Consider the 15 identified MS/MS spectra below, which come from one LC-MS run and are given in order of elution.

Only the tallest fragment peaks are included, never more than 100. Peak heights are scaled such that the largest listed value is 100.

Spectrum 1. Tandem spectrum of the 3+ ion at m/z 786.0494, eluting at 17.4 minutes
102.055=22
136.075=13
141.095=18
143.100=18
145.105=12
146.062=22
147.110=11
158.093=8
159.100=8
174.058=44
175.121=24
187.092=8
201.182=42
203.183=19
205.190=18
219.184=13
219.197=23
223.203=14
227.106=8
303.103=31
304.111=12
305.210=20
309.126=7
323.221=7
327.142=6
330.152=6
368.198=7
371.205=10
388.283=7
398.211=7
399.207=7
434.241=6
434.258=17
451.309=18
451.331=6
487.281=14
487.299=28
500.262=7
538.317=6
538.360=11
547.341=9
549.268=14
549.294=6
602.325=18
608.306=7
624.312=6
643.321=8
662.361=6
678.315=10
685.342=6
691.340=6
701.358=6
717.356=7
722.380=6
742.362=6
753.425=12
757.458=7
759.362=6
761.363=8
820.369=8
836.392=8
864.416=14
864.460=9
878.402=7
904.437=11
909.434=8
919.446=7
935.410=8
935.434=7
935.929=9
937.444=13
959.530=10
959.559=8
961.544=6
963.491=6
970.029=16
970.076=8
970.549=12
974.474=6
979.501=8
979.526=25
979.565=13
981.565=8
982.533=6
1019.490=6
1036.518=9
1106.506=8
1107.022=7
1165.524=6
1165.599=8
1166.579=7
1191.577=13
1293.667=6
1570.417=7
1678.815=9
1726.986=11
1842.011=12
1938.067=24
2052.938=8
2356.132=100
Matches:
1. (itraq8)-EDEERLDEVGYDDVGGVR (prob. 99%)
Annotated peaks: 175.121 y_1, 487.299 y_5, 602.325 y_6, 717.356 y_7, 937.444 y_9, 1036.518 y_10, 1678.815 y_15, 904.437 y_16²⁺, 434.258 b_1, 549.294 b_2, 678.315 b_3, 963.491 b_5, 1191.577 b_7, 935.410 b_13²⁺, 158.093 y_1-NH3, 371.205 y_4-NH3, 919.446 y_9-H2O, 1019.490 y_10-NH3, 701.358 b_9-H2O²⁺, 2356.132 precursor, 102.055 Imm-E, 136.075 Imm-Y

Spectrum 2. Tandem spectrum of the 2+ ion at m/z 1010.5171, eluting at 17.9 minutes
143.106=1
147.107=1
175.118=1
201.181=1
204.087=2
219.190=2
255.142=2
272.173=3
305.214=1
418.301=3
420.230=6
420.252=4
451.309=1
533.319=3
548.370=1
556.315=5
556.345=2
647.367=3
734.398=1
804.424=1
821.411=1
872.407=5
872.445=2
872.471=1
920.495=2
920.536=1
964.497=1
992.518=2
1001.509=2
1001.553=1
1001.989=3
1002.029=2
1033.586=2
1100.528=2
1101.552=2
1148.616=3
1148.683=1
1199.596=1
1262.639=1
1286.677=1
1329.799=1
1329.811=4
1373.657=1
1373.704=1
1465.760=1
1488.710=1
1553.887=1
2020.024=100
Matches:
1. (itraq8)-DLNSSVLDNSDNAVPR (prob. 99%)
Annotated peaks: 175.118 y_1, 272.173 y_2, 556.315 y_5, 872.407 y_8, 1100.528 y_10, 1199.596 y_11, 1373.657 y_13, 533.319 b_2, 647.367 b_3, 734.398 b_4, 920.495 b_6, 1033.586 b_7, 1148.616 b_8, 1262.639 b_9, 255.142 y_2-NH3, 1001.509 precursor-H2O²⁺, 1001.989 precursor-NH3²⁺, 2020.024 precursor

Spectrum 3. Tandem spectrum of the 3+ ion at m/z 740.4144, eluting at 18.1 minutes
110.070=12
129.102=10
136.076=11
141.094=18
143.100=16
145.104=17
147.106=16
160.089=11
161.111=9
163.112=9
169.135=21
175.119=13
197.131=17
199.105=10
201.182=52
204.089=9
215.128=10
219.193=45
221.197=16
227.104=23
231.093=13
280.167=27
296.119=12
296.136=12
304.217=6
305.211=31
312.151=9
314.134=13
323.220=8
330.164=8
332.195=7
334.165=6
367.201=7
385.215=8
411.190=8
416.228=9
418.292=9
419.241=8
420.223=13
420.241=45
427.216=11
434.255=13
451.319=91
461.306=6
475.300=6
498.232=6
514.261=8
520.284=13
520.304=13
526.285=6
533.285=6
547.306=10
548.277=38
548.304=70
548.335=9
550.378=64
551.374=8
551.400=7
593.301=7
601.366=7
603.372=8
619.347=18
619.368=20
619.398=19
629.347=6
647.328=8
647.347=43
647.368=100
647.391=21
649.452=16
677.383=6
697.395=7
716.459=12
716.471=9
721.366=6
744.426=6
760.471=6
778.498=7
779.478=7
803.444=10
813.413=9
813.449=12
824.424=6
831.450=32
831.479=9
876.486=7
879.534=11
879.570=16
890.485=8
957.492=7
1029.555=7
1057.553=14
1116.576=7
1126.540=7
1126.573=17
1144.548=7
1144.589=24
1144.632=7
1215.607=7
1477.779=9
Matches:
1. (itraq8)-DQVPSPESPVTEVVK(itraq8) (prob. 99%)
Annotated peaks: 451.319 y_1, 550.378 y_2, 649.452 y_3, 778.498 y_4, 879.534 y_5, 420.241 b_1, 548.304 b_2, 647.368 b_3, 744.426 b_4, 831.450 b_5, 1057.553 b_7, 1144.589 b_8, 629.347 b_3-H2O, 813.449 b_5-H2O, 1126.573 b_8-H2O, 520.304 a_2, 619.368 a_3, 1029.555 a_7, 314.134 int(SPE), 330.164 int(VTE), 411.190 int(PSPE), 526.285 int(PVTEV), 305.211 cleaved tag

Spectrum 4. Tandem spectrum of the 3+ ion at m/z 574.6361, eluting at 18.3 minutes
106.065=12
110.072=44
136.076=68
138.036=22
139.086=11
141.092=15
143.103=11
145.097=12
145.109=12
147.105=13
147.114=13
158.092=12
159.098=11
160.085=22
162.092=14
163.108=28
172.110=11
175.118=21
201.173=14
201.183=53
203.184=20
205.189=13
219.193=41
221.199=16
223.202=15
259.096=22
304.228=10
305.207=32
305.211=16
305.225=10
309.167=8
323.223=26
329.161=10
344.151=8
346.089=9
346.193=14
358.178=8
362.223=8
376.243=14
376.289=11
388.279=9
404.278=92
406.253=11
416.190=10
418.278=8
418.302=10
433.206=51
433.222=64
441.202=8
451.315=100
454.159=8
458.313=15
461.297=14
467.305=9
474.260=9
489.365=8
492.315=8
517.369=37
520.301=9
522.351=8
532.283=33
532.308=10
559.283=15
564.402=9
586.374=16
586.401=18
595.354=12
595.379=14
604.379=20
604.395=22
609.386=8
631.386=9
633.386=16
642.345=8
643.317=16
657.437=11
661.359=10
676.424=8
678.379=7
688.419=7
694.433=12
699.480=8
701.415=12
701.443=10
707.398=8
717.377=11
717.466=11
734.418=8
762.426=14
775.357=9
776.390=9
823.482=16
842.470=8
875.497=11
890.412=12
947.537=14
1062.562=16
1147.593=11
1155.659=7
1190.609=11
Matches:
1. (itraq8)-VLSIDDDQVSGGGR (prob. 99%)
Annotated peaks: 175.118 y_1, 433.222 y_5, 532.283 y_6, 775.357 y_8, 890.412 y_9, 404.278 b_1, 517.369 b_2, 604.395 b_3, 947.537 b_6, 1062.562 b_7, 1190.609 b_8, 158.092 y_1-NH3, 329.161 y_4-NH3, 416.190 y_5-NH3, 642.345 y_7-H2O, 643.317 y_7-NH3, 699.480 b_4-H2O, 376.289 a_1, 489.365 a_2, 346.089 int(DDD), 305.211 cleaved tag

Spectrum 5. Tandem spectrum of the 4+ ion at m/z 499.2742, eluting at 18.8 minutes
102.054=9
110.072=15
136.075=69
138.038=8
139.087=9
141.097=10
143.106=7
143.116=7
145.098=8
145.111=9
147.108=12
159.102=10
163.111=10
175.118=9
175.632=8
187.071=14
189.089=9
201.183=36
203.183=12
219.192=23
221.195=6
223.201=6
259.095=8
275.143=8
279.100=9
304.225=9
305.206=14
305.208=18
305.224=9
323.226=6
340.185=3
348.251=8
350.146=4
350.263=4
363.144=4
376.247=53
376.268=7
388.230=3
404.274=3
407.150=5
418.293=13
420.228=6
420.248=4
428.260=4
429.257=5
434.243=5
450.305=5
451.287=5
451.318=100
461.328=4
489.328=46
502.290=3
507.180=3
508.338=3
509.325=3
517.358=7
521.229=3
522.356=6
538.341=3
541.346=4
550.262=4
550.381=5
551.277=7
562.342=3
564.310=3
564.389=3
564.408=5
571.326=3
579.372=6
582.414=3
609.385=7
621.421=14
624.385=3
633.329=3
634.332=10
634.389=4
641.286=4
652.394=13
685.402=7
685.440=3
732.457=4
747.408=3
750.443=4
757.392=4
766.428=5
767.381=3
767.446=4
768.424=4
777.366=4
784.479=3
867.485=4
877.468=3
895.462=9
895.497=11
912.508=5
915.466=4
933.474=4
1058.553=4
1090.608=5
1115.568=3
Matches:
1. (itraq8)-AIYDQYGEEGLK(itraq8) (prob. 99%)
Annotated peaks: 451.318 y_1, 564.408 y_2, 621.421 y_3, 376.247 b_1, 489.328 b_2, 652.394 b_3, 895.497 b_5, 1058.553 b_6, 1115.568 b_7, 732.457 y_4-H2O, 634.389 b_3-H2O, 877.468 b_5-H2O, 348.251 a_1, 867.485 a_5, 102.054 Imm-E, 136.075 Imm-Y

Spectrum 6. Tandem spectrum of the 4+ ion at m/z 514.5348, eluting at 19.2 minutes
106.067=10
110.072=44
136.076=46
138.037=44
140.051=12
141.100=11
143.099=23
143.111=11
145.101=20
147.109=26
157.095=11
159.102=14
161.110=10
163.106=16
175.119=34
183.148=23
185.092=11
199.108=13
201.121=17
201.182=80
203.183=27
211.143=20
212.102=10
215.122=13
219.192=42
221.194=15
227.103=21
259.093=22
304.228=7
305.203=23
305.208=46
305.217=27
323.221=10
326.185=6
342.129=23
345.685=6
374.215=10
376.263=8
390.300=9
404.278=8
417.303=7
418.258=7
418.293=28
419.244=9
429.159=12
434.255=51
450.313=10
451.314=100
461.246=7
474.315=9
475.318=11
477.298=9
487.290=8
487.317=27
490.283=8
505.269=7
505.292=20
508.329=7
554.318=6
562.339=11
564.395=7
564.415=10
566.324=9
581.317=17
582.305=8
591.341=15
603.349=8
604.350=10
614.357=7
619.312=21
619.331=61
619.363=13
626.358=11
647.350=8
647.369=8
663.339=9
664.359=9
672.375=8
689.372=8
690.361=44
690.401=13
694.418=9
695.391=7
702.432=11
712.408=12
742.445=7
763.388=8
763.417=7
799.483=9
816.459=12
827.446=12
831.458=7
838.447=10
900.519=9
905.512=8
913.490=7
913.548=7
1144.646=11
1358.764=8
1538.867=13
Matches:
1. (itraq8)-EANAPIYSPEDLK(itraq8) (prob. 99%)
Annotated peaks: 451.314 y_1, 564.395 y_2, 905.512 y_5, 434.255 b_1, 505.292 b_2, 619.331 b_3, 690.361 b_4, 900.519 b_6, 487.290 b_2-H2O, 477.298 a_2, 591.341 a_3, 342.129 int(PED), 429.159 int(SPED), 136.076 Imm-Y, 305.208 cleaved tag

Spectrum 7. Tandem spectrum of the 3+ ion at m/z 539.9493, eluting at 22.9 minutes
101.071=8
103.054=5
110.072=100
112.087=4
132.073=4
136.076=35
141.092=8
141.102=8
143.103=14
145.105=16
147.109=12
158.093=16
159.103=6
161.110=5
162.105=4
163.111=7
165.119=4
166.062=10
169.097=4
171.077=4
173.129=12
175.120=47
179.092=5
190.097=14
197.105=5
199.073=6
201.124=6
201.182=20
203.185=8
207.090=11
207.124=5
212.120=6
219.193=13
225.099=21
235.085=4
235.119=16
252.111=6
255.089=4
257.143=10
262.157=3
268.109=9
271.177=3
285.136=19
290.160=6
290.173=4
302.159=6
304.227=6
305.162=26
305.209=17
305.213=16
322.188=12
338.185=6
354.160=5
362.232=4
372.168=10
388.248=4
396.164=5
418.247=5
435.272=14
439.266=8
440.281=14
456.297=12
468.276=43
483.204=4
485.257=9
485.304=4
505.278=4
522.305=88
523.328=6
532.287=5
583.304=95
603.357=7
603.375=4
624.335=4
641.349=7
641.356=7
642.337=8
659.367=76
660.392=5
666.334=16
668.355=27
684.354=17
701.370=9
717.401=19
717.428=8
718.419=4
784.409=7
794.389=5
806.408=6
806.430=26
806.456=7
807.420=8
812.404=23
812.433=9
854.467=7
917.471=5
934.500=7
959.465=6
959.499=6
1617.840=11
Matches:
1. (itraq8)-YDTQFHSLFR (prob. 99%)
Annotated peaks: 175.120 y_1, 322.188 y_2, 435.272 y_3, 522.305 y_4, 659.367 y_5, 806.430 y_6, 934.500 y_7, 468.276 b_1, 583.304 b_2, 684.354 b_3, 812.404 b_4, 959.465 b_5, 158.093 y_1-NH3, 305.162 y_2-NH3, 418.247 y_3-NH3, 505.278 y_4-NH3, 641.349 y_5-H2O, 642.337 y_5-NH3, 917.471 y_7-NH3, 666.334 b_3-H2O, 794.389 b_4-H2O, 440.281 a_1, 1617.840 precursor, 173.129 int(SL-CO), 197.105 int(HS-CO), 201.124 int(SL), 207.090 int(HS-H2O), 225.099 int(HS), 257.143 int(FH-CO), 285.136 int(FH), 338.185 int(HSL), 354.160 int(FHS-H2O), 372.168 int(FHS), 101.071 Imm-Q, 110.072 Imm-H, 112.087 Imm-R-NH3, 136.076 Imm-Y, 305.213 cleaved tag

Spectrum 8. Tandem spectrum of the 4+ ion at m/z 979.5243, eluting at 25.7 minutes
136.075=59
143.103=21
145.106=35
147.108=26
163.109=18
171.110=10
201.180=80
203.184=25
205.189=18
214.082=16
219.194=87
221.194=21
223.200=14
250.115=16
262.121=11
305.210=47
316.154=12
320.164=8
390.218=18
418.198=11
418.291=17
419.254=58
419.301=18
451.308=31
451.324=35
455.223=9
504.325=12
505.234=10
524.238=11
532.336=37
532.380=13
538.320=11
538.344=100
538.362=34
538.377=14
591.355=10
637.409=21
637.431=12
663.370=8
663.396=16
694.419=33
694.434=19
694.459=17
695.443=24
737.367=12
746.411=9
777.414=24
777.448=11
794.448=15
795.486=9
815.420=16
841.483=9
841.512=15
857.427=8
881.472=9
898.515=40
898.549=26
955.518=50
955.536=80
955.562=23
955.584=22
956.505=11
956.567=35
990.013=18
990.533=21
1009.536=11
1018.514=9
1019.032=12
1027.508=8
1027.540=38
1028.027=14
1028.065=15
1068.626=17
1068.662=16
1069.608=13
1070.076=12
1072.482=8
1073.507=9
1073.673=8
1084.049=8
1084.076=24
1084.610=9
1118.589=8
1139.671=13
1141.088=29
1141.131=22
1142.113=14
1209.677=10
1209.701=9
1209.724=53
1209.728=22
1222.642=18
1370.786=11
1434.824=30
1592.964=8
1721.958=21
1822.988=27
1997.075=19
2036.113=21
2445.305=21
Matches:
1. (itraq8)-NLMNK(itraq8)PQGTETSSGLNYTSGSAIGGFGVSK(itraq8) (prob. 99%)
Annotated peaks: 451.324 y_1, 538.344 y_2, 637.409 y_3, 694.434 y_4, 841.512 y_5, 898.515 y_6, 955.562 y_7, 1068.626 y_8, 1139.671 y_9, 419.254 b_1, 532.336 b_2, 663.370 b_3, 777.414 b_4, 1209.724 b_5, 1434.824 b_7, 1721.958 b_10, 1822.988 b_11, 955.518 b_12²⁺, 1997.075 b_13, 1027.540 b_14²⁺, 1084.076 b_15²⁺, 1141.088 b_16²⁺, 1222.642 b_17²⁺, 1209.677 y_10-NH3, 990.013 b_13-H2O²⁺, 990.533 b_13-NH3²⁺, 1019.032 b_14-NH3²⁺, 136.075 Imm-Y, 305.210 cleaved tag

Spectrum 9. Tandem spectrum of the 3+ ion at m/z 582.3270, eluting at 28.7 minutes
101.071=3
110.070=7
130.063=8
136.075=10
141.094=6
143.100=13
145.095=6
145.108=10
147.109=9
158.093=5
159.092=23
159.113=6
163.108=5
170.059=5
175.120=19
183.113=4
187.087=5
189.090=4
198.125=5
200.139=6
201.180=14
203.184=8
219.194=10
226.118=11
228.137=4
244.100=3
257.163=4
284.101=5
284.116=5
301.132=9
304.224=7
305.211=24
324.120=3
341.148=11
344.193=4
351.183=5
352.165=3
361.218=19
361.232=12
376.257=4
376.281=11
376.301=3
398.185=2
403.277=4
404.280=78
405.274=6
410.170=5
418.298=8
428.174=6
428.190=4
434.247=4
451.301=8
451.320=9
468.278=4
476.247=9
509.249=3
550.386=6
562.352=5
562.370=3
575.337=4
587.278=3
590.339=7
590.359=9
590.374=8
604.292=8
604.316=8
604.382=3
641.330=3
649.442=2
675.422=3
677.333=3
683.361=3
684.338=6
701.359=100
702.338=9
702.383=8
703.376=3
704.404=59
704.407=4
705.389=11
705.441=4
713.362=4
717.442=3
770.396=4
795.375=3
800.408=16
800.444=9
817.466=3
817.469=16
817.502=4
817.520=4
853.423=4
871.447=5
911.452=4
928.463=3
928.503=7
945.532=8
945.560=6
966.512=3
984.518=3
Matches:
1. (itraq8)-VWNLQVPQDSVR (prob. 99%)
Annotated peaks: 175.120 y_1, 361.218 y_3, 476.247 y_4, 604.316 y_5, 701.359 y_6, 351.183 y_6²⁺, 928.503 y_8, 404.280 b_1, 590.359 b_2, 704.404 b_3, 817.502 b_4, 945.560 b_5, 158.093 y_1-NH3, 257.163 y_2-NH3, 344.193 y_3-NH3, 587.278 y_5-NH3, 684.338 y_6-NH3, 911.452 y_8-NH3, 376.281 a_1, 562.370 a_2, 198.125 int(PQ-CO), 200.139 int(NL-CO), 226.118 int(PQ), 228.137 int(NL), 301.132 int(WN), 341.148 int(PQD), 101.071 Imm-Q, 159.092 Imm-W, 305.211 cleaved tag

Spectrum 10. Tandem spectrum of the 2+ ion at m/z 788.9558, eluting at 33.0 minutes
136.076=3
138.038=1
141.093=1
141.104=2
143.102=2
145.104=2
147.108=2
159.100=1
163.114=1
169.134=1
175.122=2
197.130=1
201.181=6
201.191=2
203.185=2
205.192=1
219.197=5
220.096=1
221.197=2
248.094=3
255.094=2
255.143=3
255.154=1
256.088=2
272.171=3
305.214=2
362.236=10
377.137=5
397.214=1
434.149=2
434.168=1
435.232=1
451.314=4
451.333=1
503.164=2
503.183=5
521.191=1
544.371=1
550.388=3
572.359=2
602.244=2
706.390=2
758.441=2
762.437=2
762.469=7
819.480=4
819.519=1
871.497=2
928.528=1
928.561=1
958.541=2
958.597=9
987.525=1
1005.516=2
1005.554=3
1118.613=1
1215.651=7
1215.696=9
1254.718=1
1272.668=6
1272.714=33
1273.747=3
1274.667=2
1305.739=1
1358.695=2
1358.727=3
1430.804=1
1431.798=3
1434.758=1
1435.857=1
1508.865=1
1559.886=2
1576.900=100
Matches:
1. (itraq8)-GPLGELGLTYPR (prob. 90%)
Annotated peaks: 175.122 y_1, 272.171 y_2, 435.232 y_3, 706.390 y_6, 819.480 y_7, 1005.554 y_9, 1118.613 y_10, 1215.651 y_11, 362.236 b_1, 758.441 b_5, 928.528 b_7, 1305.739 b_10, 255.143 y_2-NH3, 987.525 y_9-H2O, 544.371 a_3, 1576.900 precursor, 136.076 Imm-Y, 305.214 cleaved tag

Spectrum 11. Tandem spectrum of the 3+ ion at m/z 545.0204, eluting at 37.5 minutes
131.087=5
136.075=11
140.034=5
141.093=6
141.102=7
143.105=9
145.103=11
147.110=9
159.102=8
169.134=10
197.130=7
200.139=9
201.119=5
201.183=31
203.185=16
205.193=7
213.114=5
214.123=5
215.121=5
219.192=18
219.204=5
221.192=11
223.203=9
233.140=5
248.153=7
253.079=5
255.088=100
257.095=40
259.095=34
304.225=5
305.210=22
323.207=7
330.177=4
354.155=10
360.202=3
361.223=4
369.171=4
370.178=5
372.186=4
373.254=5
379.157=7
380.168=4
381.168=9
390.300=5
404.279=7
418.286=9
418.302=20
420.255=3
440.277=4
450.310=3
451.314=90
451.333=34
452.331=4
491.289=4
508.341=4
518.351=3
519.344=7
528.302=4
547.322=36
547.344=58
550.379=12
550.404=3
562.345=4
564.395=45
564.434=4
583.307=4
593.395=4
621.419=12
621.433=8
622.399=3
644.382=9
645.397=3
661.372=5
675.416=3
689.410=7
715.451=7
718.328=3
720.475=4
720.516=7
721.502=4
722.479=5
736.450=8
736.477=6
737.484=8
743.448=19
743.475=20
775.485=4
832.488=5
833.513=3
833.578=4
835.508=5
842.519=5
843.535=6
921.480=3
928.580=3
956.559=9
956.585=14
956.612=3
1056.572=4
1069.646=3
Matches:
1. (itraq8)-LEPVVNLLK(itraq8) (prob. 99%)
Annotated peaks: 451.314 y_1, 564.395 y_2, 418.286 b_1, 547.344 b_2, 644.382 b_3, 743.448 b_4, 842.519 b_5, 956.559 b_6, 1069.646 b_7, 390.300 a_1, 519.344 a_2, 305.210 cleaved tag

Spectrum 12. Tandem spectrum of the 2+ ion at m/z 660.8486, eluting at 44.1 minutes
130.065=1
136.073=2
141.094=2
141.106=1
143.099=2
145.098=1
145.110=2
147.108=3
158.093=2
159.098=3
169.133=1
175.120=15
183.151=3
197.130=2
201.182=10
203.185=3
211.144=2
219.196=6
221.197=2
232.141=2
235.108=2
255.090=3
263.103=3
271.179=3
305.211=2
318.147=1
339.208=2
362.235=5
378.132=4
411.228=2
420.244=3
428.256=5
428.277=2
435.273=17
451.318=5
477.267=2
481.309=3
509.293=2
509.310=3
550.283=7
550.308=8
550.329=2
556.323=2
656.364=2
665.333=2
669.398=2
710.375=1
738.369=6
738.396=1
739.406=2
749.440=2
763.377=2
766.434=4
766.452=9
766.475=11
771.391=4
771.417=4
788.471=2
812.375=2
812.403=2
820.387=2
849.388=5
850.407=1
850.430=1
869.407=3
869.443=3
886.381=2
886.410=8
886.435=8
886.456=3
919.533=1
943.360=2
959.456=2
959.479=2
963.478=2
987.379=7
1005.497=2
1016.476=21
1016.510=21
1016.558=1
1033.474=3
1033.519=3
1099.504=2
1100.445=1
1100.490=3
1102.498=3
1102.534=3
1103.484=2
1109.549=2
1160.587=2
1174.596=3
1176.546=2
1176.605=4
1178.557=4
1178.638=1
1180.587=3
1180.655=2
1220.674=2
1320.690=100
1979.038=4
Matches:
1. (itraq8)-GFFDDFLR (prob. 99%)
Annotated peaks: 175.120 y_1, 435.273 y_3, 550.308 y_4, 665.333 y_5, 812.403 y_6, 959.456 y_7, 362.235 b_1, 509.310 b_2, 656.364 b_3, 771.391 b_4, 886.435 b_5, 1033.474 b_6, 158.093 y_1-NH3, 271.179 y_2-NH3, 481.309 a_2, 1005.497 a_6, 1320.690 precursor, 305.211 cleaved tag

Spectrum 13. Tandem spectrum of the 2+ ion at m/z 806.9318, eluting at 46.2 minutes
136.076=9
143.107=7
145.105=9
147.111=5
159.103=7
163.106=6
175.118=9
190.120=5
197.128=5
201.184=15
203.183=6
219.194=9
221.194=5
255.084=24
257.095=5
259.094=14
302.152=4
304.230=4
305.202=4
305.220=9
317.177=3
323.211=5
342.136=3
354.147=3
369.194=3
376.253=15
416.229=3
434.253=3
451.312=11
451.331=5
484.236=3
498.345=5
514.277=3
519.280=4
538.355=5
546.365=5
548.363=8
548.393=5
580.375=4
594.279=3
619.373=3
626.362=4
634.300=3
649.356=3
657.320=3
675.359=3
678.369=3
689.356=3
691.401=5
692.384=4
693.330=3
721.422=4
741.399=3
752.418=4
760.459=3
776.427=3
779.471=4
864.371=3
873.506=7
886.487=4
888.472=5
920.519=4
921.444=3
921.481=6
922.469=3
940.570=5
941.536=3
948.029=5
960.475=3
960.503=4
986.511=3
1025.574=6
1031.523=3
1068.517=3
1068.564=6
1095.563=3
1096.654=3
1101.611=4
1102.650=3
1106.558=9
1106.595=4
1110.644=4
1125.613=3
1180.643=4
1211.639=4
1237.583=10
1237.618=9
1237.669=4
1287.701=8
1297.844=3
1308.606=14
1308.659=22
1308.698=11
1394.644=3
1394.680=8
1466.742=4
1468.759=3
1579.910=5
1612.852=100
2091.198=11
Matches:
1. (itraq8)-AMGEDLFWAIR (prob. 90%)
Annotated peaks: 175.118 y_1, 692.384 y_5, 1106.558 y_9, 1237.618 y_10, 376.253 b_1, 921.481 b_6, 1068.517 b_7, 675.359 y_5-NH3, 1031.523 y_8-H2O

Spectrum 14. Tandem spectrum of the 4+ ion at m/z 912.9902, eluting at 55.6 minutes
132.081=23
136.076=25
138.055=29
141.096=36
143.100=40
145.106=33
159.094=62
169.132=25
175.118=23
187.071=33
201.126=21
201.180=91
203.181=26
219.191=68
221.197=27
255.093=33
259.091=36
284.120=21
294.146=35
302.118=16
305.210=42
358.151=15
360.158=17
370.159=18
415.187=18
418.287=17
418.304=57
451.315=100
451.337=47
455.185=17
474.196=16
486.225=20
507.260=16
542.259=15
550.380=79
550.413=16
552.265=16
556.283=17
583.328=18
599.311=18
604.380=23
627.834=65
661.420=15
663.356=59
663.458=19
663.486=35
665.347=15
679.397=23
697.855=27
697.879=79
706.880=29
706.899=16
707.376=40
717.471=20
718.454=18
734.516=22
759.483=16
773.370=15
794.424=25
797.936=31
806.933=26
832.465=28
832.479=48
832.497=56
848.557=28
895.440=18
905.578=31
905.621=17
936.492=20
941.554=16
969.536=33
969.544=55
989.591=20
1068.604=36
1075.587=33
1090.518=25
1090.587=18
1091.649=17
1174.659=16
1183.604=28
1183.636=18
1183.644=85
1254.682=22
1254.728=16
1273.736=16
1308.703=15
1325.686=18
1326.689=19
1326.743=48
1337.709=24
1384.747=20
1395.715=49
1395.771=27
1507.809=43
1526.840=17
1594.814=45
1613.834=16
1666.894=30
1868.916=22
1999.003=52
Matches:
1. (itraq8)-IWLDHVDAASISAGEEVTLMDWGNAIVK(itraq8) (prob. 99%)
Annotated peaks: 451.315 y_1, 550.380 y_2, 663.458 y_3, 734.516 y_4, 848.557 y_5, 905.578 y_6, 1091.649 y_7, 1337.709 y_9, 418.304 b_1, 604.380 b_2, 717.471 b_3, 832.479 b_4, 969.544 b_5, 1068.604 b_6, 1183.644 b_7, 1254.682 b_8, 627.834 b_8²⁺, 663.356 b_9²⁺, 706.880 b_10²⁺, 806.933 b_12²⁺, 1999.003 b_16, 583.328 b_7-H2O²⁺, 697.879 b_10-H2O²⁺, 1507.809 b_11-H2O, 797.936 b_12-H2O²⁺, 941.554 a_5, 358.151 int(WGN), 360.158 int(LMD), 159.094 Imm-W, 305.210 cleaved tag, 707.376 b_10²⁺ isotope

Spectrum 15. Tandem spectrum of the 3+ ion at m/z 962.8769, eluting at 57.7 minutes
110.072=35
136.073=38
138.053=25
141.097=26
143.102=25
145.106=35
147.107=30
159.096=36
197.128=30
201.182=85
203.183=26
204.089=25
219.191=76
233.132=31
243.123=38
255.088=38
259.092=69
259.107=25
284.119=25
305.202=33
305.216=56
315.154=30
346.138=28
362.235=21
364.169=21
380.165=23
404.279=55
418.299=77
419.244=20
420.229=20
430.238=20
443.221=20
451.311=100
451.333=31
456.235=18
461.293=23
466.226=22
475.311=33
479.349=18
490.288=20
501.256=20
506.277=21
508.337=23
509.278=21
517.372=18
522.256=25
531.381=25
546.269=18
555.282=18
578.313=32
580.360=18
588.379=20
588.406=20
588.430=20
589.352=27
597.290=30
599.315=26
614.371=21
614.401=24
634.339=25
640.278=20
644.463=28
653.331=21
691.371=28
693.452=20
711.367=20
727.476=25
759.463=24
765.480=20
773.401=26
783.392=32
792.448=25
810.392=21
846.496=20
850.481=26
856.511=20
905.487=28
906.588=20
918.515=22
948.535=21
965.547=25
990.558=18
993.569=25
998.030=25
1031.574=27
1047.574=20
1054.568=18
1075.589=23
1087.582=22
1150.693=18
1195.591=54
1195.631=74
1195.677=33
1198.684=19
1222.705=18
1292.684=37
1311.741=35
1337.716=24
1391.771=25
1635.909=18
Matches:
1. (itraq8)-VALFDSSGNPVAILNDIEIYK(itraq8) (prob. 99%)
Annotated peaks: 451.311 y_1, 614.371 y_2, 727.476 y_3, 856.511 y_4, 1198.684 y_7, 1311.741 y_8, 846.496 y_12²⁺, 404.279 b_1, 475.311 b_2, 588.406 b_3, 850.481 b_5, 1195.631 b_9, 1292.684 b_10, 1391.771 b_11, 136.073 Imm-Y, 305.216 cleaved tag

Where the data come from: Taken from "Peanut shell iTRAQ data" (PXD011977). Sample from Arachis hypogaea. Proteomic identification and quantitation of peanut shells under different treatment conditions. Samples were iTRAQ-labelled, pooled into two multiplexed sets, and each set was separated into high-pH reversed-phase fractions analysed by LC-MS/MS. The sample: run type: fraction series; material: shell; extract: high-pH reversed-phase peptide fraction; itraq channels: mixed treatment conditions. Protein digestion was performed with trypsin. Data acquired on TripleTOF 5600.